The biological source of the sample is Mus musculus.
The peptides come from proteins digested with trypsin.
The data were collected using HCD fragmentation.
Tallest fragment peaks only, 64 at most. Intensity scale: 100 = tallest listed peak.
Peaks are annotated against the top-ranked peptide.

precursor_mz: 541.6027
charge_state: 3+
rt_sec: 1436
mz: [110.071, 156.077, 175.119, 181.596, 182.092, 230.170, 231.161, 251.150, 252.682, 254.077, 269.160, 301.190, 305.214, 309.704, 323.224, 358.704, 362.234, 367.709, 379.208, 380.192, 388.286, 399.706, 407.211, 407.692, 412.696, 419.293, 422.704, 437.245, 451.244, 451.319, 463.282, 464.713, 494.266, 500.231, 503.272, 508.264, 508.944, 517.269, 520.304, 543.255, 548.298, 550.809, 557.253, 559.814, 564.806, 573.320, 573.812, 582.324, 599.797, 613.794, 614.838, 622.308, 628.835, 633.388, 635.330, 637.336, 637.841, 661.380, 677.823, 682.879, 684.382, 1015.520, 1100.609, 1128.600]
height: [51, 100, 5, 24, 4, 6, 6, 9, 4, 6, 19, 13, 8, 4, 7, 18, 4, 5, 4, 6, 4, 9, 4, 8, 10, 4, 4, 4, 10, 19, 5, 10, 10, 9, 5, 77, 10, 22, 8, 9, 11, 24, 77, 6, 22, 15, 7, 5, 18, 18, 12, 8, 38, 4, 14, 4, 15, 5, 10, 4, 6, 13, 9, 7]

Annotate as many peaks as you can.
y1 = 156.077 | b8-H3PO4 2+ = 508.264 | b8 2+ = 557.253 | Imm-H = 110.071 | b10-H3PO4 2+ = 628.835 | b9-H3PO4 2+ = 564.806 | y2 = 269.160 | b9 2+ = 613.794 | b4-H3PO4 2+ = 358.704 | b3-H3PO4 2+ = 301.190 | b8-H3PO4 = 1015.520 | b6 2+ = 464.713 | precursor-H3PO4 3+ = 508.944 | b10 2+ = 677.823 | b7-H3PO4 2+ = 451.244 | y2-H2O = 251.150 | b7 2+ = 500.231 | tag ion = 305.214 | b4 2+ = 407.692 | b9-H3PO4 = 1128.600 | b1 2+ = 231.161 | y3-NH3 = 380.192 | y3-H2O = 379.208

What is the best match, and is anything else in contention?
(+304.21)-RAS(+79.97)DGGANIQLH - 0.99

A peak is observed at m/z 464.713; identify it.
Peak at m/z 464.713, assigned b6 2+: the first 6 residues (RASDGG), charge 2+.

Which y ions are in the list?
y1 and y2.

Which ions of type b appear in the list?
b1, b4, b6, b7, b8, b9 and b10.

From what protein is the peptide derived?
Serine/threonine-protein kinase SIK3 (Sik3, Q6P4S6), residues 549 to 560.